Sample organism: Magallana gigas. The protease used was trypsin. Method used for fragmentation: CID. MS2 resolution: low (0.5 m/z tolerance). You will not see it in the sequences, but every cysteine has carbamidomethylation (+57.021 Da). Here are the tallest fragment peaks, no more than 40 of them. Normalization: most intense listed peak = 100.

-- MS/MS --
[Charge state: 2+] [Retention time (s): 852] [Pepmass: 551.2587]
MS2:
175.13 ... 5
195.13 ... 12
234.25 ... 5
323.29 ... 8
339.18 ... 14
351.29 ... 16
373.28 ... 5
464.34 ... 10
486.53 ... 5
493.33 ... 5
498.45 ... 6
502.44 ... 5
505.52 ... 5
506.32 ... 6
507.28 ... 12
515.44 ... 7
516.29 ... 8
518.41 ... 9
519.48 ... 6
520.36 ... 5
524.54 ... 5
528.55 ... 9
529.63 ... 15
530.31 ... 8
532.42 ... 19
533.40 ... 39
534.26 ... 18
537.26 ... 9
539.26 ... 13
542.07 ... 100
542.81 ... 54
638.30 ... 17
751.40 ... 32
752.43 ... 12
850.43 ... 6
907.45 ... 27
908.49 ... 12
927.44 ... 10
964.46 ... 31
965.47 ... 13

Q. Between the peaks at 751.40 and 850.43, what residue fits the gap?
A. Difference 99.03, in line with valine (V) (residue mass 99.07).

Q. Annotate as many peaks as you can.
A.
175.13 y1
195.13 b2
234.25 b3-H2O
323.29 a4
351.29 b4
464.34 b5
537.26 y4
542.07 prec-H2O^2
638.30 y5
751.40 y6
752.43 y6 iso1
850.43 y7
907.45 y8
908.49 y8 iso1
927.44 b9
964.46 y9
965.47 y9 iso1

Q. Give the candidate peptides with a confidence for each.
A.
  HGGVLTCSDR | confident

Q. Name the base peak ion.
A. The ion at m/z 542.07 is prec-H2O^2, corresponding to the whole peptide after loss of water.

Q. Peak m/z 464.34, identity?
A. It is b5 at m/z 464.34: the first 5 residues (HGGVL), charge 1+.